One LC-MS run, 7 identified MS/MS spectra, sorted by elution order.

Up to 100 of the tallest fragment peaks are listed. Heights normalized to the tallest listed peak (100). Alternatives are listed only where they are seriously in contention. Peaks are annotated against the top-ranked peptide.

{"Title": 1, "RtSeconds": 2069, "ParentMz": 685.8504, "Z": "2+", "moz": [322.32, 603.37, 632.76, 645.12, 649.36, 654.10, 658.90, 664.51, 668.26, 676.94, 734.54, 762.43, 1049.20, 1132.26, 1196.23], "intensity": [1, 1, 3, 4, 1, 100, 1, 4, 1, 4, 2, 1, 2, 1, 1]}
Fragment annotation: 649.36 (b4), 762.43 (b5 +I), 676.94 (prec-H2O^2)
Shortlist:
1) (tmt)-SAFNIM(ox)SAER - good, 90%
Intensity explained: 5%; Cleavages seen: 2 of 9; Protein: Oxysterol-binding protein-related protein 3 (OSBPL3, Q9H4L5)

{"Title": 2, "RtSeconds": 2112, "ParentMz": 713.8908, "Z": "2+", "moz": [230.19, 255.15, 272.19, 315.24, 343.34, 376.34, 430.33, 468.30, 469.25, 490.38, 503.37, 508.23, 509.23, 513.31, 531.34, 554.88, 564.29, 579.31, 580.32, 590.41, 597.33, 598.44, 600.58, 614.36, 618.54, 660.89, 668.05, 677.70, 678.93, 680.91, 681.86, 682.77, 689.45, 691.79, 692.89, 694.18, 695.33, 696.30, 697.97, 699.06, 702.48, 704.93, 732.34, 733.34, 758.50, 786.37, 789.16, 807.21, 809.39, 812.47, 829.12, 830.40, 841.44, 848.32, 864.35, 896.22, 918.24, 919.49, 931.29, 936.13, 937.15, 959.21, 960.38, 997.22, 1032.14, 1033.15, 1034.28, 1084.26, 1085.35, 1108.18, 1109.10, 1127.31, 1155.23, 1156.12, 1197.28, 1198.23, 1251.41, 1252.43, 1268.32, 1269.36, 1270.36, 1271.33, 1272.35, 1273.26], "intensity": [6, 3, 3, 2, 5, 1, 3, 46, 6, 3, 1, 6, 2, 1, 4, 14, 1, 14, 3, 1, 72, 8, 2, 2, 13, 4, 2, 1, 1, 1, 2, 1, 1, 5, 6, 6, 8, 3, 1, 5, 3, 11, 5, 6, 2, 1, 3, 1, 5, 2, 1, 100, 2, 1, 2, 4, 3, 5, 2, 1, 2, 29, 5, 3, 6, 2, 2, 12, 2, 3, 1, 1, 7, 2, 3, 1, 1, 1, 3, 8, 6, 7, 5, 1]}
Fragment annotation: 272.19 (y2 +PR), 468.30 (y4 +PV), 597.33 (y5 +E), 809.39 (y7 +PD), 1084.26 (y10 +STS), 343.34 (b1 +(tmt)-L), 430.33 (b2 +S), 531.34 (b3 +T), 618.54 (b4 +S), 830.40 (b6 +PD), 959.21 (b7 +E), 255.15 (y2-NH3), 579.31 (y5-H2O), 695.33 (y6-NH3), 812.47 (b6-H2O), 315.24 (a1), 704.93 (prec-H2O^2), 469.25 (y4 iso1), 598.44 (y5 iso1), 696.30 (y6-NH3 iso1), 960.38 (b7 iso1), 1085.35 (y10 iso1)
Shortlist:
1) (tmt)-LSTSPDEPVPR - firm, 99%
Intensity explained: 65%; Cleavages seen: 7 of 10; Protein: Long-chain fatty acid transport protein 6 (SLC27A6, Q9Y2P4)

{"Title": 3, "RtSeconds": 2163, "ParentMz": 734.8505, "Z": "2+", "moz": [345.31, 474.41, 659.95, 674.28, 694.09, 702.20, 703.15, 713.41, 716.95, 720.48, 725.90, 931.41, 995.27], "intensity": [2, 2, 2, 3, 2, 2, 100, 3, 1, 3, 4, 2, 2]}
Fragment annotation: 345.31 (b1 +(tmt)-D), 674.28 (b4 +EAE), 725.90 (prec-H2O^2)
Shortlist:
1) (tmt)-DEAEM(ox)SSWLR - good, 90%
Intensity explained: 7%; Cleavages seen: 2 of 9; Protein: Spectrin beta chain, non-erythrocytic 2 (SPTBN2, O15020)

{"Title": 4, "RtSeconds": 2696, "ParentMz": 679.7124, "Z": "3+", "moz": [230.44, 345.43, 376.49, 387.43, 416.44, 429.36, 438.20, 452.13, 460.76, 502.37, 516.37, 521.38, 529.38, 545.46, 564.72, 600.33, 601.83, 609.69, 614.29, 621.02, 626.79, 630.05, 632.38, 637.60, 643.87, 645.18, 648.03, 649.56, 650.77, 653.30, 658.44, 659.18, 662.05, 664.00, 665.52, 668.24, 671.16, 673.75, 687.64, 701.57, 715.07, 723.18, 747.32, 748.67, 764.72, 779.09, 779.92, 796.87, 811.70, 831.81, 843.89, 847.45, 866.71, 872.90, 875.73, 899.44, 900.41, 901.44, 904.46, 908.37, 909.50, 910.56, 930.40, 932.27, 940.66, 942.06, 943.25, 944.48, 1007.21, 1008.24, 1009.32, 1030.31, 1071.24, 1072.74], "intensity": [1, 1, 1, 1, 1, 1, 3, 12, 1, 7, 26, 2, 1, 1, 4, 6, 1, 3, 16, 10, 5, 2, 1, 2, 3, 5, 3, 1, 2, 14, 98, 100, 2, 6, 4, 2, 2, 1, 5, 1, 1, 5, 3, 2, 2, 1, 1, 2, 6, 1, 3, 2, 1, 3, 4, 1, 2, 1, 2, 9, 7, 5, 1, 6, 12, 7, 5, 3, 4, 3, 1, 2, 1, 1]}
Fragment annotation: 811.70 (y12^2), 452.13 (b4^2), 614.29 (b7^2 +QPV)
Shortlist:
1) (tmt)-GEK(tmt)EQPVFAM(ox)TGLR - good, 90%
Intensity explained: 7%; Cleavages seen: 3 of 13; Protein: Acylglycerol kinase, mitochondrial (AGK, Q53H12)

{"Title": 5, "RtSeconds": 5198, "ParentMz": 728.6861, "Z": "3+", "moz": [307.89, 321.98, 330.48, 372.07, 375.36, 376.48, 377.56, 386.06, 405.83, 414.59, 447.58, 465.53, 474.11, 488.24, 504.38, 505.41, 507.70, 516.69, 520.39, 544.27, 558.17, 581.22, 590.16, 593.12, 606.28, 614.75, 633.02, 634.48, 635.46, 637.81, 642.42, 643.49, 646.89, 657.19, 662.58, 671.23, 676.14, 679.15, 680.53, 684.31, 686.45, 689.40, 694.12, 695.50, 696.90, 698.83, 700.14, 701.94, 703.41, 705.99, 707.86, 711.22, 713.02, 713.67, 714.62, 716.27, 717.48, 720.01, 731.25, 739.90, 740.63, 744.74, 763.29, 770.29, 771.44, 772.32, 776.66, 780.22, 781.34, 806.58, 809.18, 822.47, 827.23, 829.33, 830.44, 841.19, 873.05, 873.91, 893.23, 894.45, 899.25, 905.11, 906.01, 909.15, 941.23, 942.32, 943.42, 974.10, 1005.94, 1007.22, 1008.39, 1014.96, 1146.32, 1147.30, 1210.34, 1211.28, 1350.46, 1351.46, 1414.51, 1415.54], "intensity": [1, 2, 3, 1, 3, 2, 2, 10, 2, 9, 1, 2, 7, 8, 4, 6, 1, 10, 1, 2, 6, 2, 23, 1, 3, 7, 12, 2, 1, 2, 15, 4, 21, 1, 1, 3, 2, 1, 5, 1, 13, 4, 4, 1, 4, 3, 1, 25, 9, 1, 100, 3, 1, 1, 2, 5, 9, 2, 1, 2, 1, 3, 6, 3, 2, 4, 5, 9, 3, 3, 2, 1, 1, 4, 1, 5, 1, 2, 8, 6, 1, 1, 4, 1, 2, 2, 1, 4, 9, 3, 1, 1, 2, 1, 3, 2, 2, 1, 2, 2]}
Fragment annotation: 633.02 (y5), 780.22 (y6 +M(ox)), 893.23 (y7 +L), 1210.34 (y10 +GM(ox)L), 707.86 (y12^2 +GF), 505.41 (b2 +(tmt)-FQ), 642.42 (b3 +H), 770.29 (b4 +Q), 386.06 (b4^2), 414.59 (b5^2 +G), 516.69 (b7^2 +FG), 590.16 (b8^2 +M(ox)), 1005.94 (b15^2), 643.49 (b3 iso1), 771.44 (b4 iso1), 781.34 (y6 iso1), 1211.28 (y10 iso1)
Shortlist:
1) (tmt)-FQHQGFGM(ox)LLM(ox)EEAER - firm, 99%
Intensity explained: 46%; Cleavages seen: 11 of 15; Protein: Elongator complex protein 3 (ELP3, Q9H9T3)

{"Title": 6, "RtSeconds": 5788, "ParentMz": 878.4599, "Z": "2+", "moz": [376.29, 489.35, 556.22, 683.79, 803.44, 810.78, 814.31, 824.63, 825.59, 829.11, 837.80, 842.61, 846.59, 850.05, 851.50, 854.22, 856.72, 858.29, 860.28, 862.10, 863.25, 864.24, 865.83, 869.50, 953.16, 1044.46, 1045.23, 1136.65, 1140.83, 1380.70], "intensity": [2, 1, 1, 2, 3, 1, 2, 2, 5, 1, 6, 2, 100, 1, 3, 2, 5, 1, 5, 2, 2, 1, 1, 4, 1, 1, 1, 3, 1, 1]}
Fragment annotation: 376.29 (y1 +K(tmt)), 489.35 (y2 +L), 803.44 (y4 +WQ), 1136.65 (y7 +GFE), 824.63 (b5), 1380.70 (b9), 869.50 (prec-H2O^2)
Shortlist:
1) (tmt)-M(ox)NEGFEWQLK(tmt) - good, 90%
Intensity explained: 9%; Cleavages seen: 5 of 9; Protein: Dual specificity protein phosphatase 12 (DUSP12, Q9UNI6)

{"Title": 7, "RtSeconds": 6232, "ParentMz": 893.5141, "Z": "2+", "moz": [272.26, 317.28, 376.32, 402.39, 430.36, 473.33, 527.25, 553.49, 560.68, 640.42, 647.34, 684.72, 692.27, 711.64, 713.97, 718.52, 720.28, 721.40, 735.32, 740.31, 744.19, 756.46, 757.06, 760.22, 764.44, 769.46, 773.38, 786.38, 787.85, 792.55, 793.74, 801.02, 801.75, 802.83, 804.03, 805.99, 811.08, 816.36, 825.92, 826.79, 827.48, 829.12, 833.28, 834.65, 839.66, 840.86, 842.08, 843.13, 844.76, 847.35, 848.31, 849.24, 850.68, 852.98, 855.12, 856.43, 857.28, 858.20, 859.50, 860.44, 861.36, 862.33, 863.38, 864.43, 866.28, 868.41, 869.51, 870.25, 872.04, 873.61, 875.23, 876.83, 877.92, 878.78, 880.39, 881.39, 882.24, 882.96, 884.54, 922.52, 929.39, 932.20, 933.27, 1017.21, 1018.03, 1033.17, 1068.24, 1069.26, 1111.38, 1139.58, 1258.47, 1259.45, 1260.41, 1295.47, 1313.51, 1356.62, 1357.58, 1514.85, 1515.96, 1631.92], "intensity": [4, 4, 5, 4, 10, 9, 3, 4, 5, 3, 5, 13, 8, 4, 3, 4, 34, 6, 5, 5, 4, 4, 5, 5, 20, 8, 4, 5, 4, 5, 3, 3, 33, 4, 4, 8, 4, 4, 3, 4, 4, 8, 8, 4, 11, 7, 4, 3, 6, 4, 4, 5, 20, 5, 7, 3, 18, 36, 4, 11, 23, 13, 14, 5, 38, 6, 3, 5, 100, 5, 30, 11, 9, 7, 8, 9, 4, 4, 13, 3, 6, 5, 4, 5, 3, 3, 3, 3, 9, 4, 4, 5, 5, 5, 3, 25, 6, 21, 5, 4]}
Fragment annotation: 376.32 (y1 +K(tmt)), 473.33 (y2 +P), 647.34 (y4 +SS), 857.28 (y6 +PL), 1356.62 (y10), 317.28 (b1 +(tmt)-S), 430.36 (b2 +I), 527.25 (b3 +P), 640.42 (b4 +L), 769.46 (b5 +E), 929.39 (b6 +C(cam)), 1139.58 (b8 +PL), 1313.51 (b10 +SS), 402.39 (a2), 884.54 (prec-H2O^2), 1357.58 (y10 iso1)
Shortlist:
1) (tmt)-SIPLEC(cam)PLSSPK(tmt) - good, 90%
Intensity explained: 14%; Cleavages seen: 9 of 11; Protein: A-kinase anchor protein 1, mitochondrial (AKAP1, Q92667)

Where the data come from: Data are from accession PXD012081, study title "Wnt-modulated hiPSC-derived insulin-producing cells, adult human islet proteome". The sample originates from Homo sapiens. Sample details: run type: fraction series; material: hiPSC-derived pancreatic endocrine cells and adult pancreatic islets (mixed in TMT pool); extract: basic pH reversed-phase peptide fraction. The protease used was trypsin. The spectra come from Orbitrap Fusion, and fragmentation was by CID. Fragments were measured at unit resolution, so match them within 0.5 m/z.